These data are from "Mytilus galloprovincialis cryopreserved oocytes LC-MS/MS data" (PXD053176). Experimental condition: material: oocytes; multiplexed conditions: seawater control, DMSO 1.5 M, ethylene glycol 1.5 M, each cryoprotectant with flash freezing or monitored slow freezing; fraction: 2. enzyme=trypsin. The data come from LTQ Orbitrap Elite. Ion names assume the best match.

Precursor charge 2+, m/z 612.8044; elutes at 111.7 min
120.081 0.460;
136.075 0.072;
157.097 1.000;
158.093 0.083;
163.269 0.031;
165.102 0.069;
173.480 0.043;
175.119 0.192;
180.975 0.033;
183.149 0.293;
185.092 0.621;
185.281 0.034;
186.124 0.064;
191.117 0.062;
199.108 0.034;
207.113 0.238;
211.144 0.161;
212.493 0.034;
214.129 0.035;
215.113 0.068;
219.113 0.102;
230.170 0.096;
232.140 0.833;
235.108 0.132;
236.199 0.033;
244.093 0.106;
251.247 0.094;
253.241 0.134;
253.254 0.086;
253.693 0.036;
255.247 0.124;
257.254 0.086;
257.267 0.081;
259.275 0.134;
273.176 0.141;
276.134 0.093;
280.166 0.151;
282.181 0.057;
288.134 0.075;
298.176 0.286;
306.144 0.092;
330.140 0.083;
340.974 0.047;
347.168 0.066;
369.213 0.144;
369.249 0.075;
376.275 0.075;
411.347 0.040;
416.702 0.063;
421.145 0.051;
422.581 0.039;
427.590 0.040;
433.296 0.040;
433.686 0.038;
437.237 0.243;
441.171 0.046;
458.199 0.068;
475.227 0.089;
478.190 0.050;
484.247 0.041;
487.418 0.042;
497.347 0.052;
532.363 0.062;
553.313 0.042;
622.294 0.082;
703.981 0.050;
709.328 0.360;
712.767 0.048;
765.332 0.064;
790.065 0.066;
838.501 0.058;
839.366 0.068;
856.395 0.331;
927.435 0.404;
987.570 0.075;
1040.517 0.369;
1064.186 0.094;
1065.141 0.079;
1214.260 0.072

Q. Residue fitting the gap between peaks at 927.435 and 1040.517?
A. Observed difference: 113.082. Matching residue: leucine or isoleucine (L/I). Residue mass: 113.084.

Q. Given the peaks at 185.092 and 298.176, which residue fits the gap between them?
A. That is a gap of 113.084, so it matches leucine or isoleucine (L/I) (residue mass 113.084).

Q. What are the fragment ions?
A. 120.081 F immonium; 157.097 a2; 158.093 y1-NH3; 175.119 y1; 183.149 int. PL-CO; 185.092 b2; 191.117 int. AF-CO; 207.113 int. FS-CO; 211.144 int. PL; 214.129 y2-H2O; 215.113 y2-NH3; 219.113 int. AF; 232.140 y2; 235.108 int. FS; 244.093 int. QD; 276.134 int. FQ; 280.166 b3-H2O; 282.181 int. PLA; 288.134 int. AFS-H2O; 298.176 b3; 306.144 int. AFS; 330.140 y3-NH3; 347.168 y3; 369.213 b4; 458.199 y4-NH3; 475.227 y4; 478.190 int. SFQD; 622.294 y5; 709.328 y6; 839.366 y7-NH3; 856.395 y7; 927.435 y8; 1040.517 y9

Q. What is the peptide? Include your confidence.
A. SPLAFSFQDGR
Est. probability: 99%

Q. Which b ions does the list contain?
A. b2, b3 and b4.

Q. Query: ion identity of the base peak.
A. mz=157.097; ion=a2; description=the first 2 residues (SP), charge 1+, minus CO